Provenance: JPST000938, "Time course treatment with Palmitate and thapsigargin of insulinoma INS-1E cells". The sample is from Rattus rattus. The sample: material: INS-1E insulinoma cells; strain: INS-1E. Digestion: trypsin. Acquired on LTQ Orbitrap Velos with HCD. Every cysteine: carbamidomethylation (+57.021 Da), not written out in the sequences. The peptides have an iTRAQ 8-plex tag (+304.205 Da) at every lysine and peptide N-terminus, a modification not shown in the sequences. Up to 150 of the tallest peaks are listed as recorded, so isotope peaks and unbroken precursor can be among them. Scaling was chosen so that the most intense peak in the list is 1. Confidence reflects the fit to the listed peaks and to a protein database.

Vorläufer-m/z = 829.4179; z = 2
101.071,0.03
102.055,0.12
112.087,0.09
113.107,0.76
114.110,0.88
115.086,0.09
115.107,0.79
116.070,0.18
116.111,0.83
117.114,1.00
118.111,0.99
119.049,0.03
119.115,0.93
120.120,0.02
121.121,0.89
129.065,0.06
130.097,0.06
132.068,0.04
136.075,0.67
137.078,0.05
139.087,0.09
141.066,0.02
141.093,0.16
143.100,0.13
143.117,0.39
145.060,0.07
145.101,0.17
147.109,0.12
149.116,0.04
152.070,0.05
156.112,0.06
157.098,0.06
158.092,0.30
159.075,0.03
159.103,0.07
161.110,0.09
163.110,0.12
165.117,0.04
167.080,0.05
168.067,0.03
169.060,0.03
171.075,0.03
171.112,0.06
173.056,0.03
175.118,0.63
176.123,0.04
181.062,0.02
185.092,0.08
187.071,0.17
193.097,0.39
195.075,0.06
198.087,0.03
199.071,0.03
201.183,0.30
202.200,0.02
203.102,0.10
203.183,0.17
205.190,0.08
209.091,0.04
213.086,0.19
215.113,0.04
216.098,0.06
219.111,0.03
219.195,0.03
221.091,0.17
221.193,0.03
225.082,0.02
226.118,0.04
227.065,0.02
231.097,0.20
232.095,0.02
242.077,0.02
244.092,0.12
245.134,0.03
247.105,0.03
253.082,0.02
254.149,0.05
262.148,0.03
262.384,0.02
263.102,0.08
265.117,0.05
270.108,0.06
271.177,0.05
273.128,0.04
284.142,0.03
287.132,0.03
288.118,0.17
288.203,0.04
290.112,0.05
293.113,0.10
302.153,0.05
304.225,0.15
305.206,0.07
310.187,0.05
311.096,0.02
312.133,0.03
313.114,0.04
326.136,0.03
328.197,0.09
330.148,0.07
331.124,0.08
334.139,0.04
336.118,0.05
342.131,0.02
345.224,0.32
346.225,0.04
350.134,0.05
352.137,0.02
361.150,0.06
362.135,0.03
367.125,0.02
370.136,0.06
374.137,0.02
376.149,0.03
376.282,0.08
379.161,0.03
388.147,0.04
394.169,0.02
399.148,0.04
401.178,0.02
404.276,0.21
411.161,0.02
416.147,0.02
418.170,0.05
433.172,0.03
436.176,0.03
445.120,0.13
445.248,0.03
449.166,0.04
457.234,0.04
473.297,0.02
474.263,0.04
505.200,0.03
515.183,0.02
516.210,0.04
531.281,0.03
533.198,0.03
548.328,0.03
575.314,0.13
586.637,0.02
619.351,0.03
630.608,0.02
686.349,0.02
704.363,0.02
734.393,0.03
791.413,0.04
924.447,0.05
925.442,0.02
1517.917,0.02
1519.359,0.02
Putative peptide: VSGADGYETEGIR, 0.99
Molecular formula: C63[13C]7H112N19[15N]O26; Theoretical neutral mass: 1656.8262 Da; Error: -3.0 ppm; Backbone bonds with an ion: 11 of 12; Source protein: DNA replication licensing factor MCM6 (Mcm6, A0ABK0L4H1); Protein positions: 317-329; Residues whose order the peaks leave open: S2-G3
Peak annotations: 102.06 is immonium E; 112.09 is immonium R-NH3; 113.11 is tag reporter; 114.11 is tag reporter; 115.11 is tag reporter; 116.11 is tag reporter; 117.11 is tag reporter; 118.11 is tag reporter; 119.12 is tag reporter; 120.12 is tag reporter; 121.12 is tag reporter; 136.08 is immonium Y; 137.08 is immonium Y M+1; 158.09 is y1-NH3; 175.12 is y1; 176.12 is y1 M+1; 198.09 is int SGA-H2O; 216.10 is int SGA; 244.09 is int GAD; 270.11 is int TEG-H2O; 271.18 is y2-NH3; 288.12 is int TEG; 288.20 is y2; 305.21 is whole tag; 328.20 is y3-NH3; 331.12 is int SGAD; 336.12 is int DGY; 345.22 is y3; 346.23 is y3 M+1; 350.13 is int GYE; 376.28 is a1; 404.28 is b1; 457.23 is y4-NH3; 473.30 is b2-H2O; 474.26 is y4; 548.33 is b3; 575.31 is y5; 619.35 is b4; 686.35 is y6-H2O; 704.36 is y6; 734.39 is b5; 791.41 is b6; 924.45 is y8; 925.44 is y8 M+1